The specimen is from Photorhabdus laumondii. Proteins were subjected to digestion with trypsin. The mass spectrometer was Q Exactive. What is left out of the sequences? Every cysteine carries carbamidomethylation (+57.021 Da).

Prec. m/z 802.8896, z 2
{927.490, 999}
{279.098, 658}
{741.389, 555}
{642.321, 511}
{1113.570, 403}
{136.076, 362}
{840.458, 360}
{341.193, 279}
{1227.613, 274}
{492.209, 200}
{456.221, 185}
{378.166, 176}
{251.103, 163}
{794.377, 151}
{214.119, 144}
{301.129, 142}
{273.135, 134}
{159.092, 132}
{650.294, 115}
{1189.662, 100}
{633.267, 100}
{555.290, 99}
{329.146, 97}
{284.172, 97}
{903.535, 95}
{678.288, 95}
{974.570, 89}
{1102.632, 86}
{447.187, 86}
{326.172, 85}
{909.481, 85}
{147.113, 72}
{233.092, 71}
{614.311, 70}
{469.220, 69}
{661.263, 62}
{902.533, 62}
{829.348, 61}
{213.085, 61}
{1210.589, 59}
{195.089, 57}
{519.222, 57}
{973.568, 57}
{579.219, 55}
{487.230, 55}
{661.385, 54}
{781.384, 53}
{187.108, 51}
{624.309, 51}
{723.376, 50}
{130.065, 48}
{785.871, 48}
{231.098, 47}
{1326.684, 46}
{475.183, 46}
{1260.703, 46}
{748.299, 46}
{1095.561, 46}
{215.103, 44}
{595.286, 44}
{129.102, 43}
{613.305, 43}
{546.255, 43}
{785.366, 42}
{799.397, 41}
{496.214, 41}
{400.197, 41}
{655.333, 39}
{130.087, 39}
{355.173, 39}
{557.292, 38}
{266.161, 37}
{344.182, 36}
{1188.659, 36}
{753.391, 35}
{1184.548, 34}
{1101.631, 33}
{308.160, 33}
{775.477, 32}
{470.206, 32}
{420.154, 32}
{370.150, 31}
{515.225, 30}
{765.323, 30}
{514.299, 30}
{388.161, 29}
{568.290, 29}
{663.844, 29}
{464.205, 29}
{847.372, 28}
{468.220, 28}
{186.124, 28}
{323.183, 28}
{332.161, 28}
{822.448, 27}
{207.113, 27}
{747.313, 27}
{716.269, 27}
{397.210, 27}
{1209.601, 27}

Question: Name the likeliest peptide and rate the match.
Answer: YDVNWSVVSVDGHK
Match confidence: 99%

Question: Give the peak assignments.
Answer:
129.102 y1-H2O
130.087 y1-NH3
136.076 imm Y
147.113 y1
159.092 imm W
186.124 internal-VN-CO
187.108 internal-SV
195.089 internal-GH
214.119 internal-VN
215.103 internal-DV
251.103 a2
266.161 y2-H2O
273.135 internal-NW-CO
279.098 b2
284.172 y2
301.129 internal-NW
323.183 y3-H2O
329.146 internal-DVN
341.193 y3
370.150 internal-NWS-H2O
378.166 b3
388.161 internal-NWS
400.197 internal-VNW
456.221 y4
475.183 b4-NH3
487.230 internal-VNWS
492.209 b4
515.225 internal-DVNW
555.290 y5
557.292 y10++
614.311 y11++
624.309 y6-H2O
642.321 y6
650.294 a5
655.333 y12-NH3++
661.263 b5-NH3
663.844 y12++
678.288 b5
723.376 y7-H2O
741.389 y7
747.313 b6-H2O
748.299 b6-NH3
765.323 b6
794.377 prec-NH3++
822.448 y8-H2O
840.458 y8
909.481 y9-H2O
927.490 y9
1095.561 y10-H2O
1113.570 y10
1209.601 y11-H2O
1210.589 y11-NH3
1227.613 y11
1326.684 y12

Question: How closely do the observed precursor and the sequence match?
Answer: The expected m/z is 802.8888, making the error +1.0 ppm.

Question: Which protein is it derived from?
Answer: Copper resistance protein C (yobA, A0A6L9JWN5), residues 105 to 118.